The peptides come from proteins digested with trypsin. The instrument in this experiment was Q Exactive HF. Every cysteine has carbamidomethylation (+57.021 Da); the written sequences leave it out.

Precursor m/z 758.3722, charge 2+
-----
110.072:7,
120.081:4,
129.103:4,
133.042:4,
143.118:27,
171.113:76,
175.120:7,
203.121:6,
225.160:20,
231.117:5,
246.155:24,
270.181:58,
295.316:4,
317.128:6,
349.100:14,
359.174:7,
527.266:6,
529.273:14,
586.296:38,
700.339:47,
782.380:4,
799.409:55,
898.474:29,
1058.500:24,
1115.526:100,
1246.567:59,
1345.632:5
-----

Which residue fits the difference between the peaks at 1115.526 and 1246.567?
The two peaks differ by 131.041; this matches methionine (M), residue mass 131.040.

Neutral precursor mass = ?
In daltons, 1514.730, from (m/z − 1.00728) × 2.

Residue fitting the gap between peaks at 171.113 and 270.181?
The spacing comes out at 99.068. That corresponds to valine (V), residue mass 99.068.

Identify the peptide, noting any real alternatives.
1) VAVMGCVVNGPGEAR	0.99

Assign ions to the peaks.
133.042 C(cam) immonium; 143.118 a(2); 171.113 b(2); 175.120 y(1); 203.121 VM-CO internal; 231.117 VM internal; 246.155 y(2); 270.181 b(3); 317.128 GCV internal; 349.100 MGC internal; 359.174 CVV internal; 529.273 y(5); 586.296 y(6); 700.339 y(7); 782.380 y(8)-NH3; 799.409 y(8); 898.474 y(9); 1058.500 y(10); 1115.526 y(11); 1246.567 y(12); 1345.632 y(13)

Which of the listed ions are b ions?
b2 and b3.

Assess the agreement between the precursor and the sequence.
m/z calculated: 758.3740. Resulting error: -2.3 ppm.

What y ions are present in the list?
y1, y2, y5, y6, y7, y8, y9, y10, y11, y12 and y13.